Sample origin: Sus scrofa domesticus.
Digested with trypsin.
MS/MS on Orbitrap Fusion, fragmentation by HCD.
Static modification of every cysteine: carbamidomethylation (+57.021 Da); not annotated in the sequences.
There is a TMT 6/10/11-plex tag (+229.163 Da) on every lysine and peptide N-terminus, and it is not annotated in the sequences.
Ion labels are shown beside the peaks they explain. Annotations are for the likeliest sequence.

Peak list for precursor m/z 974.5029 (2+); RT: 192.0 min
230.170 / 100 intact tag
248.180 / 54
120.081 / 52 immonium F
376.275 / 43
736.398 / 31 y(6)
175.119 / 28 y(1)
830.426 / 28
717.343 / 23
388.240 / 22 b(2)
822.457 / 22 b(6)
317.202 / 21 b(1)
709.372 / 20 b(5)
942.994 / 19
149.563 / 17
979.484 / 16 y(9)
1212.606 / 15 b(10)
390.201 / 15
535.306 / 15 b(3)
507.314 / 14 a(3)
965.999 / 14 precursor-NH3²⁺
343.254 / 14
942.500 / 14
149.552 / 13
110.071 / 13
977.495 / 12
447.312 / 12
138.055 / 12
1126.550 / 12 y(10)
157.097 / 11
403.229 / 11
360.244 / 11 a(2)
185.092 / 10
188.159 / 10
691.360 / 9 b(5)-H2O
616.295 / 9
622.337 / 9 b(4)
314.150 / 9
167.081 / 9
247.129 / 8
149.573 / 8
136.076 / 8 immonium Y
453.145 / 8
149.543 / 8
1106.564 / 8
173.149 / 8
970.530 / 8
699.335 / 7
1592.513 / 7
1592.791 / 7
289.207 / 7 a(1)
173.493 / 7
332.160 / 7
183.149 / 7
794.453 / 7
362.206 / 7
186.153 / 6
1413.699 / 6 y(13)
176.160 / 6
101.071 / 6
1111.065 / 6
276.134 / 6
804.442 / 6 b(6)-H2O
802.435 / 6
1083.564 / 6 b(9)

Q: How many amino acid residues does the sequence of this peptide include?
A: It contains 16 residues.

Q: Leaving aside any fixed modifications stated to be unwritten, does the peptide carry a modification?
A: No, nothing to report.

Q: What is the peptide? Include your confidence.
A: SAFSSLFGGEPLSYTR
Reliability: 99%

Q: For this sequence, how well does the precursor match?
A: Since the calculated m/z is 974.5043, the error works out to -1.5 ppm.

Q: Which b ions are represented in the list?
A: b1, b2, b3, b4, b5, b6, b9 and b10.

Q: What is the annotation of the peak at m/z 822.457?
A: mz=822.457; ion=b(6); description=the first 6 residues (SAFSSL), charge 1+